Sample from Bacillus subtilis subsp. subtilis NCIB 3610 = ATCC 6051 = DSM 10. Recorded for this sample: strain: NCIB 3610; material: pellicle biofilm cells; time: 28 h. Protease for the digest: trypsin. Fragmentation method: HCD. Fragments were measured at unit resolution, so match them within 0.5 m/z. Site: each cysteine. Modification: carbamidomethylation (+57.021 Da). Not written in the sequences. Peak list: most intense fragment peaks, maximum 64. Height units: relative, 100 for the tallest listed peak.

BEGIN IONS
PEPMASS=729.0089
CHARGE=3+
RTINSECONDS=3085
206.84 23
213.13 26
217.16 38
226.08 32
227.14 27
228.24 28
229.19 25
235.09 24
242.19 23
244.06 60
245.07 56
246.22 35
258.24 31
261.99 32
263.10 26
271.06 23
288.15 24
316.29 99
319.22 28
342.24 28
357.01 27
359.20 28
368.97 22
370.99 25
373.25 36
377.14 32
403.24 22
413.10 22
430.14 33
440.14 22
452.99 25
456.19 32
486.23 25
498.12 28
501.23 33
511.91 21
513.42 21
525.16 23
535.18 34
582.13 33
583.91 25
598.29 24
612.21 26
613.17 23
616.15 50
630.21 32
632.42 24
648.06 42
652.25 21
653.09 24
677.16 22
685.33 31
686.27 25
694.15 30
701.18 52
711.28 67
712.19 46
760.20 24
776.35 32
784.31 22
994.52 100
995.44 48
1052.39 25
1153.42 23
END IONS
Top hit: TPTDFDQVQMEIQFKDDK (0.90)
Formula: C95H145N23O34S
Theoretical neutral mass: 2184.0045 Da
Mass error: +0.2 ppm
Explained intensity: 11%
Backbone bonds with an ion: 6 of 17
Protein match: Major biofilm matrix component (tasA, P54507)
Observed mass: 2184.005 Da
Order not fixed by the main ion series: T1-D6, Q7-Q9, E11-Q13, F14-K15, D17-K18
Peak annotations:
y2 +DK 261.99
y3 +D 377.14
y5 +FK 652.25
y8^2 +EIQ 511.91
y9 +M 1153.42
b6 677.16
b10^2 582.13
y3-H2O 359.20
y10-H2O^2 632.42